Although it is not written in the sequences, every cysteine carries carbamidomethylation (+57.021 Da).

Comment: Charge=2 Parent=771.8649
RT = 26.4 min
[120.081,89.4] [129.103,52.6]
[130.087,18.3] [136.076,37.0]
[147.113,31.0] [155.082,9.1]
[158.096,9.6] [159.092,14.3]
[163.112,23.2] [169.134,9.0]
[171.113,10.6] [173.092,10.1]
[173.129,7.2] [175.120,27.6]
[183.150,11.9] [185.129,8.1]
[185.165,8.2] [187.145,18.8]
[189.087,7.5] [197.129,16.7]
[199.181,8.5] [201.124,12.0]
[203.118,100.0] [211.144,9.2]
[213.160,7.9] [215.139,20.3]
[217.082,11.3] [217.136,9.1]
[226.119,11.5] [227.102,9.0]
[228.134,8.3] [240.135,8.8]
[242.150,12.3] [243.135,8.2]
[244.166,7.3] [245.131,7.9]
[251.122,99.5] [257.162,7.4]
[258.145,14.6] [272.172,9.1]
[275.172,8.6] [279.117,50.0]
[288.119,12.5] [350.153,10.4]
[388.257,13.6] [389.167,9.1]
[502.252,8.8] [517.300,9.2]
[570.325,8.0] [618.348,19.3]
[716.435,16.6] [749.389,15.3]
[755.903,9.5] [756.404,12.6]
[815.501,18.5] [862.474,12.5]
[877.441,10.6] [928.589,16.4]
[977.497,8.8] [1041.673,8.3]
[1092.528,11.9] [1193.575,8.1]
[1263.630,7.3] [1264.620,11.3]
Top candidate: FMATN[Deamidated]DLMTELQK
Probability: 0.99
Other candidates: n/a
PTMs: deamidation on N5
Chemical formula: C66H107N15O23S2
Backbone bonds with an ion: 11 of 12
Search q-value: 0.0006
Protein: Cullin-associated NEDD8-dissociated protein 1 (CAND1, Q86VP6)
Residues: 24-36
Precursor neutral mass: 1541.715 Da
Order taken from the database: F1-M2
Ions assigned:
* 147.11 = y1 +K
* 275.17 = y2 +Q
* 388.26 = y3 +L
* 517.30 = y4 +E
* 618.35 = y5 +T
* 749.39 = y6 +M
* 862.47 = y7 +L
* 977.50 = y8 +D
* 1092.53 = y9 +N[Deamidated]
* 1193.58 = y10 +T
* 1264.62 = y11 +A
* 279.12 = b2 +FM
* 350.15 = b3 +A
* 129.10 = y1-H2O
* 130.09 = y1-NH3
* 257.16 = y2-H2O
* 258.15 = y2-NH3
* 251.12 = a2
* 288.12 = int(ATN[Deamidated])
* 120.08 = imm F

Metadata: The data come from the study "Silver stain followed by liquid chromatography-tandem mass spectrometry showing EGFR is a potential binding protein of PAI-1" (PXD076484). Origin (species): Homo sapiens. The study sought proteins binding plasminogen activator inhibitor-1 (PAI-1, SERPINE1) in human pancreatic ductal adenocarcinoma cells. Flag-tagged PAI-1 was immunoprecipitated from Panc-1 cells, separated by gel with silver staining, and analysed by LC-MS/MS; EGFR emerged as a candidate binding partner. Sample details: strain: Panc-1; material: pancreatic ductal adenocarcinoma cells; treatment: pull-down with bait Flag-PAI-1; extract: anti-Flag immunoprecipitate. Digestion: trypsin. Instrument = Q Exactive Plus; fragmentation = HCD.